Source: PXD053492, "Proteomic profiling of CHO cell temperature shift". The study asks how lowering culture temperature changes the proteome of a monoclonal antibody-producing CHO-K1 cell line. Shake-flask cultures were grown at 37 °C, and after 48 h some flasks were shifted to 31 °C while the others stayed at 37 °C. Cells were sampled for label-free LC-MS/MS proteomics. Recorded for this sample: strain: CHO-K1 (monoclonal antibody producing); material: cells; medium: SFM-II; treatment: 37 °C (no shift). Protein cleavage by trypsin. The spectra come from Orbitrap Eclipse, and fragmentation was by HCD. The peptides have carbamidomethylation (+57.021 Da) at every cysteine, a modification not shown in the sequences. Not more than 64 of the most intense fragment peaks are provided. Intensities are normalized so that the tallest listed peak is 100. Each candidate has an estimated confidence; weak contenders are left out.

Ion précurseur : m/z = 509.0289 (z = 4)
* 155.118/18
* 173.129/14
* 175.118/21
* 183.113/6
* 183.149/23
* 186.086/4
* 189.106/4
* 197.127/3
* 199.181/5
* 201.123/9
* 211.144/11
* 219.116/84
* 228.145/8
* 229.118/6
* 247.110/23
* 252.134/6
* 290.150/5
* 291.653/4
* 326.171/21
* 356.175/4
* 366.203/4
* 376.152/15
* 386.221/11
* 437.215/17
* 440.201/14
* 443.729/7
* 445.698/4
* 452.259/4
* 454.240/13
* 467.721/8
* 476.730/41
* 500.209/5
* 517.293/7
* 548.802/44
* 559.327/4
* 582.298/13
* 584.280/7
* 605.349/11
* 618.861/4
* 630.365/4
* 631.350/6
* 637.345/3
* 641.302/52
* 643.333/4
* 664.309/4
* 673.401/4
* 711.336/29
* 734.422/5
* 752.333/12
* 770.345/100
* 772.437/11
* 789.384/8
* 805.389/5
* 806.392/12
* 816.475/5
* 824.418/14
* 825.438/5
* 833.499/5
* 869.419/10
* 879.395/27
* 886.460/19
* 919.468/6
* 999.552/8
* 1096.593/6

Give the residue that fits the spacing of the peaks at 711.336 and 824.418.
A gap of 113.082 fits leucine or isoleucine (L/I), residue mass 113.084.

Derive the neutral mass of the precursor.
It comes to 2032.086 Da, via (m/z − 1.00728) × 4.

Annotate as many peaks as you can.
228.145 is b2; 291.653 is b5 2+; 326.171 is int. PLD; 356.175 is b6 2+; 366.203 is y9 3+; 386.221 is y6 2+; 437.215 is b4-NH3; 443.729 is y7 2+; 454.240 is b4; 548.802 is y9 2+; 582.298 is b5; 605.349 is y10 2+; 711.336 is b6; 824.418 is b7; 886.460 is y7; 999.552 is y8; 1096.593 is y9

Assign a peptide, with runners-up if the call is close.
RAPEQELLPLDPEEIRK (prob. 0.99)
Another precursor seems to contribute: M(ox)VEGFFDR (2+, m/z 508.73): 175.118 is y1; 247.110 is b2; 376.152 is b3; 584.280 is y4; 641.302 is y5; 770.345 is y6